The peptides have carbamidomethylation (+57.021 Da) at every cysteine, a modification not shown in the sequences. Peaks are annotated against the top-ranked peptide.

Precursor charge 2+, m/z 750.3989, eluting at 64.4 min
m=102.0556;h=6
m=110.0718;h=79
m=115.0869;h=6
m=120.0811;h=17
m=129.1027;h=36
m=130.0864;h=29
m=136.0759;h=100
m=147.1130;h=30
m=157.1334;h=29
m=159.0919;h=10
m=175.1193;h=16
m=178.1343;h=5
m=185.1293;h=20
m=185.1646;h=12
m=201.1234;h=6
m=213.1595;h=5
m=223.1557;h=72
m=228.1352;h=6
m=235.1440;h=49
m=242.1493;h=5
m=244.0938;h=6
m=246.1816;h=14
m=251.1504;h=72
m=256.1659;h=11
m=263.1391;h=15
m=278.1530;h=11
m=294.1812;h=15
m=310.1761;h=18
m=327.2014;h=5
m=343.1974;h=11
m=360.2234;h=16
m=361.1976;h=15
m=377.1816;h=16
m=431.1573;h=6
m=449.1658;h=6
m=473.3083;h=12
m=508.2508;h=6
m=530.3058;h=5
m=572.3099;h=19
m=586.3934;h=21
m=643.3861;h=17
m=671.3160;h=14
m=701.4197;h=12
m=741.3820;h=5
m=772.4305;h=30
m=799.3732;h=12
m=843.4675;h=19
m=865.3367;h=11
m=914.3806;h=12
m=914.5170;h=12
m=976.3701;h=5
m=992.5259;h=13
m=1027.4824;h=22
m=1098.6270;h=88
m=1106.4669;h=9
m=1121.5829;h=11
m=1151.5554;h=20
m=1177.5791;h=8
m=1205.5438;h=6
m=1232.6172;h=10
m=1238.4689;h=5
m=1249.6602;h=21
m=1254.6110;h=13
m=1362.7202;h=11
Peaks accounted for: 136.0759 (immonium Y) | 110.0718 (immonium H) | 251.1504 (b2) | 223.1557 (a2) | 129.1027 (y1-H2O) | 147.1130 (y1) | 130.0864 (y1-NH3) | 1027.4824 (b8) | 586.3934 (y5) | 360.2234 (y3) | 361.1976 (b3-H2O) | 671.3160 (b5) | 246.1816 (y2) | 1254.6110 (b10) | 799.3732 (b6) | 701.4197 (y6) | 473.3083 (y4) | 343.1974 (y3-NH3) | 1121.5829 (y9) | 1362.7202 (y11) | 1232.6172 (y10-NH3) | 228.1352 (internal LN) | 102.0556 (immonium E) | 244.0938 (internal QD) | 508.2508 (b4) | 327.2014 (internal LNV) | 242.1493 (internal LQ)
What it could be: {"HLQEYQDLLNVK": "99%"}
Modifications: none
Theoretical neutral mass: 1498.7780 Da
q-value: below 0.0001
From protein: Glial fibrillary acidic protein (GFAP, P14136)
Position in protein: 345-356
Protein's organism: Homo sapiens
Residues whose order the peaks leave open: none

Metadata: The origin of the sample is Homo sapiens. The sample: material: tumor tissue; clinical group: papillary craniopharyngioma. Digestion enzyme: trypsin. Instrument: Q Exactive Plus; fragmentation: HCD.